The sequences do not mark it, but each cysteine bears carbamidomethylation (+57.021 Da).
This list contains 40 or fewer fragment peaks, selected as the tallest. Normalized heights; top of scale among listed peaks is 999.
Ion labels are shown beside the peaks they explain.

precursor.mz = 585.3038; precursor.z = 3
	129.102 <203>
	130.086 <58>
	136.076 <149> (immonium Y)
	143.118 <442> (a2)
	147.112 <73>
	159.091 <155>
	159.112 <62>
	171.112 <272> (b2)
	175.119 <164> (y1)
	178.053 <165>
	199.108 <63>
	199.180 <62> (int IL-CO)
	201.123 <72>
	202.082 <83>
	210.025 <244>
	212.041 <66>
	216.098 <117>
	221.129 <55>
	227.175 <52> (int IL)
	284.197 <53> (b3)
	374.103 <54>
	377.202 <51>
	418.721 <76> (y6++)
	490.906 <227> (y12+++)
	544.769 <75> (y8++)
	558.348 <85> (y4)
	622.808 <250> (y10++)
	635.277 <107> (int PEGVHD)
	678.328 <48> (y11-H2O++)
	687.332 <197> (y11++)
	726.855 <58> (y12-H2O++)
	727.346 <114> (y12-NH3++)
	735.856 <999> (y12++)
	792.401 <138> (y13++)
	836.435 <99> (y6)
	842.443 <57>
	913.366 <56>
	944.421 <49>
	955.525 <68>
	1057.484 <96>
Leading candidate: GILPEGVHDYDLNRR 0.99
Formula: C76H120N24O24; Monoisotopic mass: 1752.8907 Da; Matched intensity: 66%; Bonds covered: 8 of 14; Order not fixed by the main ion series: G1-I2, G6-V7, H8-D9, Y10-D11, L12-R14

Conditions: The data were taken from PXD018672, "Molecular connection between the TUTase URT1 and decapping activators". The analysed material came from Arabidopsis thaliana. Proteins were cut into peptides with trypsin.